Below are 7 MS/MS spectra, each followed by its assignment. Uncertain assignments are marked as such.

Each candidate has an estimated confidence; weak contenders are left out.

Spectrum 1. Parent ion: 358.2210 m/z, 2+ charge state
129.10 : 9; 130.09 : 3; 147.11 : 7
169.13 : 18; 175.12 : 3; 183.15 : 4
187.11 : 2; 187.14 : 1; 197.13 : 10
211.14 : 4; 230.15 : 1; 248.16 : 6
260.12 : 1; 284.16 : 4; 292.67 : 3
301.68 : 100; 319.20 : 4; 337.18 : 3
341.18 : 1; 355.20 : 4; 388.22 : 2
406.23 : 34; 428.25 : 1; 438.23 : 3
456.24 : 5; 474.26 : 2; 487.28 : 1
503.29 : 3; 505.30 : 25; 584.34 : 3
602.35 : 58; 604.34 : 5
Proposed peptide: IPVSATK
Match confidence: 0.98
Assignments: 147.11 -> y(1) +K | 248.16 -> y(2) +T | 319.20 -> y(3) +A | 406.23 -> y(4) +S | 505.30 -> y(5) +V | 602.35 -> y(6) +P | 301.68 -> y(6)++ | 211.14 -> b(2) +IP | 129.10 -> y(1)-H2O | 130.09 -> y(1)-NH3 | 230.15 -> y(2)-H2O | 388.22 -> y(4)-H2O | 487.28 -> y(5)-H2O | 584.34 -> y(6)-H2O | 292.67 -> y(6)-H2O++ | 183.15 -> a(2) | 169.13 -> internal PV-CO | 187.11 -> internal VS | 197.13 -> internal PV | 260.12 -> internal SAT | 284.16 -> internal PVS | 355.20 -> internal PVSA | 456.24 -> internal PVSAT

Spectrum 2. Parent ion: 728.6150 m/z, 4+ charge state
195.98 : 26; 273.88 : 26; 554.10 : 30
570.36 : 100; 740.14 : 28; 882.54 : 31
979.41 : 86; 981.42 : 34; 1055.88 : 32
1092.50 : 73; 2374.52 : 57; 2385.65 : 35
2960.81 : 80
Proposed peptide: [+42.0106]-ADQEHIDAGLLSTNFDM[+15.9949]IQALPLNVK
Match confidence: 0.60
Assignments: 570.36 -> y(5) | 882.54 -> y(8) +QAL | 979.41 -> b(9) | 1092.50 -> b(10) +L

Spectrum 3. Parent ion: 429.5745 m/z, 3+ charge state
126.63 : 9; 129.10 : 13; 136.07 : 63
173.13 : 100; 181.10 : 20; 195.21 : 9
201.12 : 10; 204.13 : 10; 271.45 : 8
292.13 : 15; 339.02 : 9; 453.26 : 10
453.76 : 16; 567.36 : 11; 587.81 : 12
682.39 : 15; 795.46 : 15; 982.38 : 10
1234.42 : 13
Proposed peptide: SLYQLDLHIGK
Match confidence: 0.90
Assignments: 204.13 -> y(2) +GK | 567.36 -> y(5) +LHI | 682.39 -> y(6) +D | 795.46 -> y(7) +L | 201.12 -> b(2) +SL | 129.10 -> y(1)-H2O | 453.26 -> y(8)-H2O++ | 453.76 -> y(8)-NH3++ | 173.13 -> a(2) | 136.07 -> Imm-Y

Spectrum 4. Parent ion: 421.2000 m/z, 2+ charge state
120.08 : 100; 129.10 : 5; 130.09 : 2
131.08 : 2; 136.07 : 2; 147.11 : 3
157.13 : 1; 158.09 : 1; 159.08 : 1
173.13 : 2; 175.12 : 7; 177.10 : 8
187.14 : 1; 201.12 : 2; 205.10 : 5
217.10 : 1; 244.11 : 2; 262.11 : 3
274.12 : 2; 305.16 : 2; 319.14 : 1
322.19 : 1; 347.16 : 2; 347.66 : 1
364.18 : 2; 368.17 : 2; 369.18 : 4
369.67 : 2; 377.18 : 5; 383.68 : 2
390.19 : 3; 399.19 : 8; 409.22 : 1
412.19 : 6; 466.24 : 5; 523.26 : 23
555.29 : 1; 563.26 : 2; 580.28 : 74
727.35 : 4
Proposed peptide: unknown

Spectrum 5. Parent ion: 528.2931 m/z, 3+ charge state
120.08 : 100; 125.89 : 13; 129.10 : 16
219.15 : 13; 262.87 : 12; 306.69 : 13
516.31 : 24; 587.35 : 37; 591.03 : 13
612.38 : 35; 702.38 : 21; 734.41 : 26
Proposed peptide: DKVPYVFFAEVIR
Match confidence: 0.90
Assignments: 516.31 -> y(4) | 587.35 -> y(5) +A | 734.41 -> y(6) +F | 702.38 -> b(6) | 120.08 -> Imm-F

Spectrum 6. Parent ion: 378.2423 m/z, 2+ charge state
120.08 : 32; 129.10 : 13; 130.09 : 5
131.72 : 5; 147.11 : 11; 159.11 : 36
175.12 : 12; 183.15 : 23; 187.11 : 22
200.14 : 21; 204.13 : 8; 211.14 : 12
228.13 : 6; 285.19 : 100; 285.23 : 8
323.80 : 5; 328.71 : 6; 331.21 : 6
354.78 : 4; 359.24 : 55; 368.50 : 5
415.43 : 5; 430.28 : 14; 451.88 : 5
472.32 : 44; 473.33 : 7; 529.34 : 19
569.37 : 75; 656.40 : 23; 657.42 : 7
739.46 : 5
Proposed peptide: VSPLLAR
Match confidence: 0.85
Assignments: 175.12 -> y(1) +R | 359.24 -> y(3) +LA | 472.32 -> y(4) +L | 569.37 -> y(5) +P | 285.19 -> y(5)++ | 656.40 -> y(6) +S | 328.71 -> y(6)++ | 187.11 -> b(2) +VS | 159.11 -> a(2) | 183.15 -> internal PL-CO | 211.14 -> internal PL

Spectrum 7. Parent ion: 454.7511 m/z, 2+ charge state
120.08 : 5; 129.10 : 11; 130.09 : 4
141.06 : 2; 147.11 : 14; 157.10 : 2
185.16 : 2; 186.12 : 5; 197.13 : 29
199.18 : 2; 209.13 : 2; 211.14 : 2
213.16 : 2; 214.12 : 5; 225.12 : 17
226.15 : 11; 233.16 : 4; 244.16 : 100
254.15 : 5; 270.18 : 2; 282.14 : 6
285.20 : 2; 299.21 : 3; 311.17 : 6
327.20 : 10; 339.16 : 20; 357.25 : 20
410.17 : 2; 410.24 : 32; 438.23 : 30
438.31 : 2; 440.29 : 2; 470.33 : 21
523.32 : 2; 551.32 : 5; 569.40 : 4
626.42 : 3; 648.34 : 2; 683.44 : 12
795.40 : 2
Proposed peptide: not identified

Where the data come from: Source species: Caenorhabditis elegans. Conditions of this sample: material: embryos; treatment: heat stress (26 °C); extract: GFP-Trap immunoprecipitation. Proteins were subjected to digestion with trypsin. Fragmentation was carried out by HCD, with Orbitrap Exploris 480 as the instrument.